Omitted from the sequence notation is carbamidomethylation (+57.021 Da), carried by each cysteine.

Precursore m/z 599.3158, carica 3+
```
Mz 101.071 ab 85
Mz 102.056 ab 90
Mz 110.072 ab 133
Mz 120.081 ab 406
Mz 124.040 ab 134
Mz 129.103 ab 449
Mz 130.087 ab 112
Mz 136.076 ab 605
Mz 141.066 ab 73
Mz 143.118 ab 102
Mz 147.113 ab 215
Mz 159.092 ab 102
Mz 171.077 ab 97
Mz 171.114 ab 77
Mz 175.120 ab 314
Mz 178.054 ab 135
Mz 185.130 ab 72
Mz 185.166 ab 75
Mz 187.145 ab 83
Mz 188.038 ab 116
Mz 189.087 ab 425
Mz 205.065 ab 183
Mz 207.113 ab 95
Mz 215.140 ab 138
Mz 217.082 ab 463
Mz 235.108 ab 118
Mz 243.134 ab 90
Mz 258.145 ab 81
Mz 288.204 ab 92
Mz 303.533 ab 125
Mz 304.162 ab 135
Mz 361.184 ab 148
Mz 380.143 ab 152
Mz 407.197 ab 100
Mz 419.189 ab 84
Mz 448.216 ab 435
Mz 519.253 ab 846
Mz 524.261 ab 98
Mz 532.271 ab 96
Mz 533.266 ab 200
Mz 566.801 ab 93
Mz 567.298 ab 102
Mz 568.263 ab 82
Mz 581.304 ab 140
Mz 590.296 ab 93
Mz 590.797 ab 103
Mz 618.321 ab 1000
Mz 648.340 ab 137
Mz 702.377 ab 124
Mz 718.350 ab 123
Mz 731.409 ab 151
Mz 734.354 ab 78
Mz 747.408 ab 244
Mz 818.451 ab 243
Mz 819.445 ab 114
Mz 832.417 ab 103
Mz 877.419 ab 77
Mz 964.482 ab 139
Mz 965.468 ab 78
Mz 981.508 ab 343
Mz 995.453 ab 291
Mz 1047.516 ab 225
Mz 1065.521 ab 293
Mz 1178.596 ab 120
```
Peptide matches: {"KLGASGTSFDTIVASGER": "99%"}
PTMs: none; Calculated monoisotopic mass: 1794.9112 Da; Precursor mass error: +8.0 ppm; Intensity explained: 54%; Bond coverage: 9 of 17; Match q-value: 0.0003; Source protein: Xaa-Pro peptidase family protein (KB449_10245, A0ABT6TF18); Residues: 177-194
Assigned peaks: y1 +R at 175.120 | y2 +E at 304.162 | y3 +G at 361.184 | y4 +S at 448.216 | y5 +A at 519.253 | y6 +V at 618.321 | y7 +I at 731.409 | b8 at 702.377 | b10 +FD at 964.482 | b11 +T at 1065.521 | b11++ at 533.266 | b12 +I at 1178.596 | b9-NH3 at 832.417 | b11-H2O at 1047.516 | b11-H2O++ at 524.261 | int. LG-CO at 143.118 | int. TS-H2O at 171.077 | int. LG at 171.114 | int. TI-CO at 187.145 | int. TS at 189.087 | int. SF-CO at 207.113 | int. TI at 215.140 | int. DT at 217.082 | int. SF at 235.108 | int. VAS at 258.145 | immonium E at 102.056 | immonium F at 120.081
Probable second peptide in the scan: GM[+15.9949]YNWIDER, charge 2, m/z 600.26; its peaks: b2 at 205.065 | y3 at 419.189 | y4 at 532.271 | y5 at 718.350 | y7 at 995.453

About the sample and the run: Species of origin: Cohnella sp. The sample: strain: 56 VKM B-36720; genome: JAZDQE000000000; material: culture supernatant (secretome); extract: in-gel tryptic digest. Enzyme used for proteolysis: trypsin. The instrument was Q Exactive HF, and the fragmentation method was HCD.